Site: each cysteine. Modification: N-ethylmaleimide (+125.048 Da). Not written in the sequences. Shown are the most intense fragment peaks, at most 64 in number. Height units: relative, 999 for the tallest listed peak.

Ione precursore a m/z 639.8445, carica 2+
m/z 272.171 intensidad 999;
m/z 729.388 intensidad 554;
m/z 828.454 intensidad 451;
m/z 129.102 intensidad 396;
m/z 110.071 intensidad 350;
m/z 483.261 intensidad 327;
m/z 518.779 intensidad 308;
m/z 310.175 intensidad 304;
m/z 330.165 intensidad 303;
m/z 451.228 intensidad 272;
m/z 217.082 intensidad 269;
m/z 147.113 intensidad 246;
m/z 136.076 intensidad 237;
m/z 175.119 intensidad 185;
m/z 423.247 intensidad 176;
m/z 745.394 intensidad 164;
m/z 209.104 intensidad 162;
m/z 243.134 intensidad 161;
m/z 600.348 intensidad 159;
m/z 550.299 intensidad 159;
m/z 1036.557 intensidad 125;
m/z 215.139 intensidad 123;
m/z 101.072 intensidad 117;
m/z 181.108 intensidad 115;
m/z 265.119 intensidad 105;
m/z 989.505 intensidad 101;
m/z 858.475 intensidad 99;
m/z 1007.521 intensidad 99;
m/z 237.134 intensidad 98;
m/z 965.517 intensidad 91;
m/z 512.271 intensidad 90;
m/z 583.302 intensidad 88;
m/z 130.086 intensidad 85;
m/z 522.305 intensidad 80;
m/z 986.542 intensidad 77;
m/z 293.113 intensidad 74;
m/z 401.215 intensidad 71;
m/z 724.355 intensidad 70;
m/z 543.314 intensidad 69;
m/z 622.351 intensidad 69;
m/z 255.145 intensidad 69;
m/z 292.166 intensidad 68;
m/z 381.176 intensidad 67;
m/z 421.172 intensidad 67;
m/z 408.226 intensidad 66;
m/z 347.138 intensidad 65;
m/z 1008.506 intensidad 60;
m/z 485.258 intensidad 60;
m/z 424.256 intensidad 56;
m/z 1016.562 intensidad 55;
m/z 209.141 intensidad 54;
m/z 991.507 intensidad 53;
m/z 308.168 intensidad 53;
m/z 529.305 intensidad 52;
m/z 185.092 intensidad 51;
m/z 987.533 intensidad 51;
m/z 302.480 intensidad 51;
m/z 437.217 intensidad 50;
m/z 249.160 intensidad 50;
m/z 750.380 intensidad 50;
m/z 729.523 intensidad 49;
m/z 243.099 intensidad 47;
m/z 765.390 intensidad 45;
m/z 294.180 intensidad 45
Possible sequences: {"LEAHVEAKEPR": "99%"}
Mods: none | Molecular formula: C55H91N17O18 | Precursor mass error: +1.3 ppm | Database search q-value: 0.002 | Protein: Tripartite motif-containing protein 72 (Trim72, A0JPQ4) | Protein's organism: Rattus norvegicus | Termini: one end was not made by the enzyme | Order taken from the database: none
Fragment ions: 272.17 (y2), 729.39 (y6), 828.45 (y7), 110.07 (Imm-H), 483.26 (y8(2+)), 518.78 (y9(2+)), 451.23 (b4), 175.12 (y1), 209.10 (AH internal), 243.13 (b2), 600.35 (y5), 550.30 (b5), 1036.56 (y9), 215.14 (a2), 181.11 (AH-28 internal), 989.51 (b9-18), 1007.52 (b9), 237.13 (HV internal), 965.52 (y8), 583.30 (y10(2+)), 522.31 (a5), 401.22 (y3), 255.15 (y2-17), 292.17 (y5-17(2+)), 209.14 (HV-28 internal), 529.31 (y4), 437.22 (EAHV internal), 750.38 (b7)

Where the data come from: The sample material stems from Rattus norvegicus. Experimental condition: material: cardiac mitochondria; treatment: ex vivo ischemia-reperfusion; medium: hyperglycemic Krebs-Henseleit buffer. Digestion was done with trypsin. Data were collected on Q Exactive HF.